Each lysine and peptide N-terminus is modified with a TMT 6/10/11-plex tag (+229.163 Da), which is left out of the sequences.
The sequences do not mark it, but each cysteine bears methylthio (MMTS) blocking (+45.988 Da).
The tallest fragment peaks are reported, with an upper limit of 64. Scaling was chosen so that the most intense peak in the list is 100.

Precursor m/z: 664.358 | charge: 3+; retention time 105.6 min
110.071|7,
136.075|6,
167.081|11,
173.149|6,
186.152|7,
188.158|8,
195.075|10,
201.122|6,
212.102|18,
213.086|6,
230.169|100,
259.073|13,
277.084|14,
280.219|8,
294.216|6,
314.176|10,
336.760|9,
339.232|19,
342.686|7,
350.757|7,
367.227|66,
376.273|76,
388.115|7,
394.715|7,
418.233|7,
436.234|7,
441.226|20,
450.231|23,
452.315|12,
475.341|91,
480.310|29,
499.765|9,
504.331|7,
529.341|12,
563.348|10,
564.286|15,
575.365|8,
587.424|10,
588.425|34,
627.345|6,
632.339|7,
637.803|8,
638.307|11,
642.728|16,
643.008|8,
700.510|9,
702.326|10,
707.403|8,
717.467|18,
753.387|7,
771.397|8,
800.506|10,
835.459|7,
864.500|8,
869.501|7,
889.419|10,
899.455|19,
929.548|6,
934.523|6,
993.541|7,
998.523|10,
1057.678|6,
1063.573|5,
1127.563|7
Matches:
1) HIM(+15.99)GSQVEM(+15.99)EIVK - 99%
Molecular formula: C80[13C]8H149N19[15N]2O26S2
Calculated mass: 1990.0633 Da
Share of listed intensity explained: 75%
Bonds covered: 12 of 12
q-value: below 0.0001
Observed mass: 1990.052 Da
Marked peaks: [(376.273, "y1"), (475.341, "y2"), (588.425, "y3"), (717.467, "y4"), (864.500, "y5"), (993.541, "y6"), (367.227, "b1"), (480.310, "b2"), (627.345, "b3"), (314.176, "b3++"), (342.686, "b4++"), (771.397, "b5"), (899.455, "b6"), (450.231, "b6++"), (998.523, "b7"), (499.765, "b7++"), (1127.563, "b8"), (564.286, "b8++"), (637.803, "b9++"), (702.326, "b10++"), (800.506, "y5-CH4SO"), (929.548, "y6-CH4SO"), (563.348, "b3-CH4SO"), (707.403, "b5-CH4SO"), (753.387, "b5-H2O"), (835.459, "b6-CH4SO"), (441.226, "b6-H2O++"), (934.523, "b7-CH4SO"), (1063.573, "b8-CH4SO"), (339.232, "a1"), (452.315, "a2"), (259.073, "int. EM(+15.99)-H2O"), (277.084, "int. EM(+15.99)"), (110.071, "immonium H"), (230.169, "tag ion"), (638.307, "b9++ isotope")]

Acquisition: The study's record names Mus musculus and Rattus norvegicus. The enzyme used for digestion was trypsin. Recorded on Q Exactive HF.